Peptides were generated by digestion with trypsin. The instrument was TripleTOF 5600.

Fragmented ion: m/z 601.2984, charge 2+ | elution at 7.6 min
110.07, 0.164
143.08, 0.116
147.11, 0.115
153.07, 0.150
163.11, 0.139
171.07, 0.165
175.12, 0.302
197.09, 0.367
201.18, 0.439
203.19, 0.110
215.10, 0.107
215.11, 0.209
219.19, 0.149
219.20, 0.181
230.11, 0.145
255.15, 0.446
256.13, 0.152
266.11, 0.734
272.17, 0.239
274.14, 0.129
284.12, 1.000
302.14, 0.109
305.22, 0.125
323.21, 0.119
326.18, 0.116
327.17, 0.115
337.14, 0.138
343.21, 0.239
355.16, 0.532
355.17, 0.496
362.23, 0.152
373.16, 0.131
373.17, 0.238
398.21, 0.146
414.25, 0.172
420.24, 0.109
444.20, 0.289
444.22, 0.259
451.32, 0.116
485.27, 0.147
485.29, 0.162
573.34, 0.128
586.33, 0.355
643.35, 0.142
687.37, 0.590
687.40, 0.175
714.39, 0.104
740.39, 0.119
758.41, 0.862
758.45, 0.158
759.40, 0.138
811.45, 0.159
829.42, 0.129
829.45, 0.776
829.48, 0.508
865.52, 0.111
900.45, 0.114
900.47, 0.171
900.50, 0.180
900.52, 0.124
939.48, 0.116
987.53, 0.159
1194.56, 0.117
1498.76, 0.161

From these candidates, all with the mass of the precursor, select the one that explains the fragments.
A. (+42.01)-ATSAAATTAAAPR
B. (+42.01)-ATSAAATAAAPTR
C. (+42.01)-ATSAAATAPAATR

A, that is, (+42.01)-ATSAAATTAAAPR. Totals of matched b and y ions: 14 for A, 10 for B and 10 for C.

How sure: firm
What each peak is: 175.12 is y1, 272.17 is y2, 343.21 is y3, 414.25 is y4, 485.29 is y5, 586.33 is y6, 687.37 is y7, 758.41 is y8, 829.45 is y9, 900.50 is y10, 987.53 is y11, 302.14 is b3, 373.17 is b4, 444.20 is b5, 255.15 is y2-17, 326.18 is y3-17, 740.39 is y8-18, 811.45 is y9-18, 197.09 is b2-18, 284.12 is b3-18, 355.16 is b4-18, 274.14 is a3, 143.08 is int(AA), 230.11 is int(SAA)